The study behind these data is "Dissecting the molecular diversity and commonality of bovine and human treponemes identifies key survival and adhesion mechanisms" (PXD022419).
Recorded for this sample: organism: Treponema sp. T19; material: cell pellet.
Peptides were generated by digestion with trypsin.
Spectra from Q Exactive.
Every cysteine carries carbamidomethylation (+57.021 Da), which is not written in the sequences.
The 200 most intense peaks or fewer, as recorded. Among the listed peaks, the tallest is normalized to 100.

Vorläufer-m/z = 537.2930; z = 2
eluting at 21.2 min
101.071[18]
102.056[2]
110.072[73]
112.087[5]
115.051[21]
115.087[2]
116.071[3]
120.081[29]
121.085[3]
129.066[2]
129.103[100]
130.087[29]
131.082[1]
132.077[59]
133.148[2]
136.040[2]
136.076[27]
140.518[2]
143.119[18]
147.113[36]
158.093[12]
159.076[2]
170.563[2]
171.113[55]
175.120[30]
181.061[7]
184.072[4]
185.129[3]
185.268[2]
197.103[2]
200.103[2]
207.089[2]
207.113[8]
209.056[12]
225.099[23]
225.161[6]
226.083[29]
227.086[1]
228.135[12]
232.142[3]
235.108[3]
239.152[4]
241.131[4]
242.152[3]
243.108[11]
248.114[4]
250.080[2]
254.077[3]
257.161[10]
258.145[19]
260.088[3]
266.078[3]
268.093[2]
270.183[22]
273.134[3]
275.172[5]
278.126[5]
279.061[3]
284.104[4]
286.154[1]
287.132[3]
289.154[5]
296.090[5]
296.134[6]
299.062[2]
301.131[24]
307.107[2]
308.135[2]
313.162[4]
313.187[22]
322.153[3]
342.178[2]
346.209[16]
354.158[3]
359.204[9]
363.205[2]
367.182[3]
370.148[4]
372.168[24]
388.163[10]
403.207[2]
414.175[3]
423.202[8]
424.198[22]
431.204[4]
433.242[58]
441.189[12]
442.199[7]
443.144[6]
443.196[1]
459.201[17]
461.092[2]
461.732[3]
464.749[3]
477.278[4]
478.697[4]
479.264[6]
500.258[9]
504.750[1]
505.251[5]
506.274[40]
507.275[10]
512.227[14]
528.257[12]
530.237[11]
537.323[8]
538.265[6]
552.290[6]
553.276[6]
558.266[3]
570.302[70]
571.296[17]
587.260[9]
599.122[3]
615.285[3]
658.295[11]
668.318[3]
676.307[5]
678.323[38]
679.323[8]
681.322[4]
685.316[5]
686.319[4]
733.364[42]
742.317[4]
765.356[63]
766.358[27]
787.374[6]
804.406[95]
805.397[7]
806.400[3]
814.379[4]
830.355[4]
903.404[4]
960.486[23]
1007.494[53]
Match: LGVAYHSAQK
Confidence in the match: 99%
Modifications: none
Precursor error: +4.6 ppm
Matched intensity: 48%
Neutral mass: 1072.571 Da
Order taken from the database: none
Annotation:
- imm. Q, 101.071
- imm. H, 110.072
- y1-H2O, 129.103
- y1-NH3, 130.087
- imm. Y, 136.076
- a2, 143.119
- y1, 147.113
- b2, 171.113
- int GVA, 228.135
- y2-H2O, 257.161
- y2-NH3, 258.145
- b3, 270.183
- y2, 275.172
- int HSA-H2O, 278.126
- int HSA, 296.134
- y3, 346.209
- y6(2+), 367.182
- int AYH, 372.168
- int YHS, 388.163
- int HSAQ, 424.198
- y4, 433.242
- int AYHS, 459.201
- y5-H2O, 552.290
- y5-NH3, 553.276
- y5, 570.302
- y6, 733.364
- y7-NH3, 787.374
- y7, 804.406
- y9, 960.486